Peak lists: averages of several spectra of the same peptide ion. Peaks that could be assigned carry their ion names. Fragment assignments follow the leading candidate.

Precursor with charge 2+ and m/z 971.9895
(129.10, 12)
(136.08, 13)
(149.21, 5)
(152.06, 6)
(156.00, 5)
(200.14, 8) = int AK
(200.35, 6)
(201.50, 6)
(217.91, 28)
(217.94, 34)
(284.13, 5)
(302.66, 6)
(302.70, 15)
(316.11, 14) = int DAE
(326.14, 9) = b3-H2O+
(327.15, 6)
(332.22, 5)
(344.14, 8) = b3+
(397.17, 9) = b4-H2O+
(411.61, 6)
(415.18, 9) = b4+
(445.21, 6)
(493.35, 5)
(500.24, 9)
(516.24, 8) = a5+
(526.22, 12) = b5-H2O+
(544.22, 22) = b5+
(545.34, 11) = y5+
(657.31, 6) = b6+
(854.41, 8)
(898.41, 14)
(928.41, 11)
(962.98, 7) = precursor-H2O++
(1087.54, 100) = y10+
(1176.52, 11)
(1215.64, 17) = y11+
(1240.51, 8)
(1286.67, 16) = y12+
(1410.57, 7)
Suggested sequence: EVDAELAKPENSDVTIGR (90%)
PTMs: none; Chemical formula: C81H135N23O32; Calculated mass: 1941.9643 Da; Intensity explained: 52%; Bond coverage: 7 of 17

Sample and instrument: The sample was sourced from Escherichia coli. Fragmentation was carried out by HCD.